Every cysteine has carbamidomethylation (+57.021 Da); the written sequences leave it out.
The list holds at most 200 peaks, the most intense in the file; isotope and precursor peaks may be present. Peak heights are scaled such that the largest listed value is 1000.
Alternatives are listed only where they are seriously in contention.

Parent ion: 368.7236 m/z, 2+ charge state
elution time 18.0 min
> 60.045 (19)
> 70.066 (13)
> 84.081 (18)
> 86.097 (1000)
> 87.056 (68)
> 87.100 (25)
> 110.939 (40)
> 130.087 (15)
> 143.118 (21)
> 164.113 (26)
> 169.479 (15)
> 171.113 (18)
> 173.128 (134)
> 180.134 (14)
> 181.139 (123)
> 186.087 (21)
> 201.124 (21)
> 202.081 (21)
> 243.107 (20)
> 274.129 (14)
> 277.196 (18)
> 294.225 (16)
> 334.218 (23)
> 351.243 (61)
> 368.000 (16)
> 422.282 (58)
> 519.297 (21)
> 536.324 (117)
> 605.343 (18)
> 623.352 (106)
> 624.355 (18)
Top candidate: LSNGLAR[Label:13C(6)]
P(correct): 95%
Alternative assignments: -
Modified residues: a heavy SILAC label on R7
Chemical formula: C24[13C]6H55N11O10
Intensity explained: 86%
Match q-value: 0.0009
From protein: Drebrin (DBN1, Q16643)
Location: 133-139
Residues the ladder does not order: G4-A6
Peaks accounted for: 181.14 [y1] | 422.28 [y4] | 536.32 [y5] | 623.35 [y6] | 201.12 [b2] | 164.11 [y1-17] | 519.30 [y5-17] | 605.34 [y6-18] | 173.13 [a2] | 143.12 [GL-28 internal] | 171.11 [GL internal] | 202.08 [SN internal] | 60.05 [immonium S] | 86.10 [immonium L/I] | 87.06 [immonium N] | 87.10 [immonium L/I+i] | 624.36 [y6+i]

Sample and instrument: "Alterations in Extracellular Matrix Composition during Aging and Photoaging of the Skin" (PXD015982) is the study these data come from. The analysed material came from Homo sapiens. Cryo-milled skin was extracted step-wise into a cellular fraction (NaCl/CHAPS), a soluble ECM fraction (chaotrope) and an insoluble ECM fraction (CNBr digest). Each fraction was digested by FASP with trypsin and analysed by nanoLC C18 120-min gradient on an LTQ Orbitrap Velos with top-20 CID. Sample conditions: material: skin, hip. Digestion enzyme: trypsin. Source instrument: LTQ Orbitrap Velos.